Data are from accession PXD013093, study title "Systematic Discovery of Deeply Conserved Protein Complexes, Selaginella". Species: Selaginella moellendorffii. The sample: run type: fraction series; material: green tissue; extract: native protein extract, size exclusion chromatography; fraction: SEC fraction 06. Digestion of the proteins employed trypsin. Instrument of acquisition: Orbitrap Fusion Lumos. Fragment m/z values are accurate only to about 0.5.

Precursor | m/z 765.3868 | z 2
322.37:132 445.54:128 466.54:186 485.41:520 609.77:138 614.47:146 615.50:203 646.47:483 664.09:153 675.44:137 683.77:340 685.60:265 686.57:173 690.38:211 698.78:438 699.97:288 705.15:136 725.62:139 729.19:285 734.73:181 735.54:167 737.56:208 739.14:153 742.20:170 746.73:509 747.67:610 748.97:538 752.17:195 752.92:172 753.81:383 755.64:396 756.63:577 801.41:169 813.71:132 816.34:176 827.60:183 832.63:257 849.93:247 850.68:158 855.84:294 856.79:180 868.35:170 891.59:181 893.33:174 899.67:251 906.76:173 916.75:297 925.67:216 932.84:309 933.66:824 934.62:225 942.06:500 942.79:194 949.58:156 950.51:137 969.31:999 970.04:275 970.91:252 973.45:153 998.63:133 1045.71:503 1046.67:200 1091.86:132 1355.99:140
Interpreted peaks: 322.37 y2 +M[+15.9949]R; 485.41 y3 +M[+31.9898]; 827.60 y7; 932.84 b9; 1045.71 b10 +L; 1355.99 b12 +M[+31.9898]M[+15.9949]; 685.60 y5 or b6-H2O; 1046.67 b10 isotope
Best match: AARTFRAASLM[+31.9898]M[+15.9949]R - speculative
Neutral mass: 1528.759 Da